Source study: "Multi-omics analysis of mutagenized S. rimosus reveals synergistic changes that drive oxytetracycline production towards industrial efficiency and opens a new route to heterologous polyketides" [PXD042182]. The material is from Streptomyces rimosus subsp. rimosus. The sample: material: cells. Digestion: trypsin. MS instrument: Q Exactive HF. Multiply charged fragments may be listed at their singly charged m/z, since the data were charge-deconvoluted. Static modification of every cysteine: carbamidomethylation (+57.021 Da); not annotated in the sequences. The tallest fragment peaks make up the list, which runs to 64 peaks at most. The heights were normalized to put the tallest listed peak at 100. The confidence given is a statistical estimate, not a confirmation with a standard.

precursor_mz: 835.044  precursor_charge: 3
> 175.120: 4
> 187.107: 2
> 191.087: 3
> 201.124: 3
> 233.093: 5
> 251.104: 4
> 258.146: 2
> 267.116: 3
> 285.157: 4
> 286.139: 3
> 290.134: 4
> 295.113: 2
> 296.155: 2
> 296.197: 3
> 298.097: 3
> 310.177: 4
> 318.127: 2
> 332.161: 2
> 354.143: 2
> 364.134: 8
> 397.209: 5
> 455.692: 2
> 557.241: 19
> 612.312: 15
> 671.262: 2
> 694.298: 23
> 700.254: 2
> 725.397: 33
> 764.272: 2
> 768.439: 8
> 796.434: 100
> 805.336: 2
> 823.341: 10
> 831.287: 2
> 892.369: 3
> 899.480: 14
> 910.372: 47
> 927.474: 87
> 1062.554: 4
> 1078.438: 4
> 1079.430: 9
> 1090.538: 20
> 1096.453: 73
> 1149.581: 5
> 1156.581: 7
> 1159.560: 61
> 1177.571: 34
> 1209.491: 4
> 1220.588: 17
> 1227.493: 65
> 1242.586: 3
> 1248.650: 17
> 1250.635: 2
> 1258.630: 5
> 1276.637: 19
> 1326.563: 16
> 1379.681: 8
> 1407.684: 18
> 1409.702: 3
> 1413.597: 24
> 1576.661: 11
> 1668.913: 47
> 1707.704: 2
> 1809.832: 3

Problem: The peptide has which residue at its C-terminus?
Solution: K = lysine.

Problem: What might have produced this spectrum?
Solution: RPTGAELAMYSVMWSEHCSYK
ID confidence: firm

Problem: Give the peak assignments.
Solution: b8 (796.434); b9 (927.474); y8 (1096.453); y9 (1227.493); b11-H2O (1159.560); y7 (910.372); b11 (1177.571); b7 (725.397); y11 (1413.597); y5 (694.298); b10 (1090.538); b12 (1276.637); y4 (557.241); b13 (1407.684); a12 (1248.650); y10 (1326.563); b6 (612.312); a9 (899.480); y12 (1576.661); y6 (823.341); y8-NH3 (1079.430); a13 (1379.681); a8 (768.439); y3 (397.209); b12-H2O (1258.630); a11 (1149.581); internal YS-H2O (233.093); internal MW-CO (290.134); y2 (310.177); y8-H2O (1078.438); y9-H2O (1209.491); internal YS (251.104); internal MY-CO (267.116); b16 (1809.832); y7-H2O (892.369); internal HC (298.097); internal SV (187.107); internal SEH (354.143); y13 (1707.704); internal MY (295.113); y7 2+ (455.692); y6-H2O (805.336); internal MW (318.127)

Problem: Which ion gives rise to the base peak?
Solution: The peak at m/z 796.434 is the ion b8, which here means the first 8 residues (RPTGAELA), charge 1+.

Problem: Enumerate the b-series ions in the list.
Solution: b6, b7, b8, b9, b10, b11, b12, b13 and b16.